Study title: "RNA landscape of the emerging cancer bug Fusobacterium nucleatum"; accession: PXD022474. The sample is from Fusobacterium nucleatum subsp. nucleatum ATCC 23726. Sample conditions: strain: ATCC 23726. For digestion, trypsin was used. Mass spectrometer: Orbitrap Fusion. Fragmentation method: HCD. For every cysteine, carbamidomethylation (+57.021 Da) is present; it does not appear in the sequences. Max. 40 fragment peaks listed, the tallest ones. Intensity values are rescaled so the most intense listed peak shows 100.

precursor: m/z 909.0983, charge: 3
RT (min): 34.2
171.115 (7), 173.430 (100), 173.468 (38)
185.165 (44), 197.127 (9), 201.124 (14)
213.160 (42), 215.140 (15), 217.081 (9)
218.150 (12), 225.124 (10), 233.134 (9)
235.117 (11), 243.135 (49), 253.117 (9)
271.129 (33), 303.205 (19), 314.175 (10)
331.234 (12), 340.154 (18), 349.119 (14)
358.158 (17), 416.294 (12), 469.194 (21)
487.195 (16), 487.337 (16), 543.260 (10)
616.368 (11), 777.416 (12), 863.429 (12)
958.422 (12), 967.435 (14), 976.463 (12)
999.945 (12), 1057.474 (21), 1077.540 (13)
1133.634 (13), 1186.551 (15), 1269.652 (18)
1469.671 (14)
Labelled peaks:
303.205	y3
416.294	y4
616.368	y6
1133.634	y10
271.129	b2
358.158	b3
487.195	b4
253.117	b2-H2O
340.154	b3-H2O
469.194	b4-H2O
243.135	a2
Suggested sequence: (ac)-VESELQEM(ox)DEESKQEFLEALGVK [very low, 35%]
Precursor neutral mass: 2724.273 Da